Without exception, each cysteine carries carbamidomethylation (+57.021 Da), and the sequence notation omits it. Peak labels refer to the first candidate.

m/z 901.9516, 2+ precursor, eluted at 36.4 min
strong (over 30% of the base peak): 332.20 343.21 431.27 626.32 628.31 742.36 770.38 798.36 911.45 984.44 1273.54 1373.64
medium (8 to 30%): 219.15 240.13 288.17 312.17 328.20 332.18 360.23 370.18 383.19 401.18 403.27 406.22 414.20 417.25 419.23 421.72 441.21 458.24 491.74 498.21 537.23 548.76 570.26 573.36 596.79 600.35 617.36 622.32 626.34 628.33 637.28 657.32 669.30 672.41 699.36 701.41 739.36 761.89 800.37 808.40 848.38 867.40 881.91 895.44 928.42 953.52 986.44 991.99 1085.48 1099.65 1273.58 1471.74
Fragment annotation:
ion	m/z
b3	332.20
y3	343.21
int. LFV	360.23
a4	403.27
b4	431.27
y4-NH3	441.21
y4	458.24
b6	617.36
y6	626.32
y13^2+	637.28
y8	798.36
y10	984.44
y11	1085.48
y13	1273.58
Match: ALFVVSTTGEGDAPDPAR
Estimated confidence: 99%
Other contenders: -
Modified residues: none | Monoisotopic mass: 1801.8846 Da | Share of listed intensity explained: 35% | Backbone bonds with an ion: 10 of 17 | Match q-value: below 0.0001 | Source protein: NADPH--hemoprotein reductase (CCNA_03159, A0A0H3CBK6) | Protein positions: 103-120 | Measured neutral mass: 1801.889 Da | Order not shown by the fragments: A1-F3, G9-E10, G11-D12, A13-P14, P16-R18

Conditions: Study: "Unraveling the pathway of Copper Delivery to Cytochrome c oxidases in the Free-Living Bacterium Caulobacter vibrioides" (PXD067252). The biological source of the sample is Caulobacter vibrioides NA1000. The sample: strain: NA1000; material: whole cells. enzyme=trypsin. For these measurements the instrument was timsTOF Pro.